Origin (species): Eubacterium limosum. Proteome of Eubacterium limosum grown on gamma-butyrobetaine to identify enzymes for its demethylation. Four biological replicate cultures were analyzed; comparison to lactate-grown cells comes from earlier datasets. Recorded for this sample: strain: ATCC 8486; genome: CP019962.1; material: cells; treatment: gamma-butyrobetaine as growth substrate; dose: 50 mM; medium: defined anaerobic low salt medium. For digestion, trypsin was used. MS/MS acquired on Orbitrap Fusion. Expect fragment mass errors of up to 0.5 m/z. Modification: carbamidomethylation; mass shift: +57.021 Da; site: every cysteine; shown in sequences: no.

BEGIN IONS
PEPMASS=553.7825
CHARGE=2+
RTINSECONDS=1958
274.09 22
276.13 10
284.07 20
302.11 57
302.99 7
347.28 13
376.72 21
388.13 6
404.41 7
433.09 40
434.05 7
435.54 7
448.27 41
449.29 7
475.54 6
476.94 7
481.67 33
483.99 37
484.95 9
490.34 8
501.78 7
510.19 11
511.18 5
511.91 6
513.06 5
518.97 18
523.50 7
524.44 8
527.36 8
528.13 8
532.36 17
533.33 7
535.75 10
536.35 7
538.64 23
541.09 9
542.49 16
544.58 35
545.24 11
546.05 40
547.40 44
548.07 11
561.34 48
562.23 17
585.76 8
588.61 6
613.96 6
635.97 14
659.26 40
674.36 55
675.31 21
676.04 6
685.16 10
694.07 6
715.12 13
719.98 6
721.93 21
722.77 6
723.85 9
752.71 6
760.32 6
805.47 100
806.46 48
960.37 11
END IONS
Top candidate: DWMLITAEK
Est. probability: 99%
Close rivals: none in contention
PTMs: none
Calculated mass: 1105.5478 Da
Explained intensity: 56%
Backbone bonds with an ion: 7 of 8
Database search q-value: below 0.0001
Interpreted peaks: y7 (805.47) | b2 (302.11) | y6 (674.36) | y7 M+1 (806.46) | y5 (561.34) | y4 (448.27) | b4 (546.05) | b5 (659.26) | b3 (433.09) | prec-H2O 2+ (544.58) | a2 (274.09) | y6 M+1 (675.31) | b2-H2O (284.07) | y5 M+1 (562.23) | y3 (347.28) | b8 (960.37) | y2 (276.13) | y4 M+1 (449.29) | b3 M+1 (434.05) | b6 (760.32)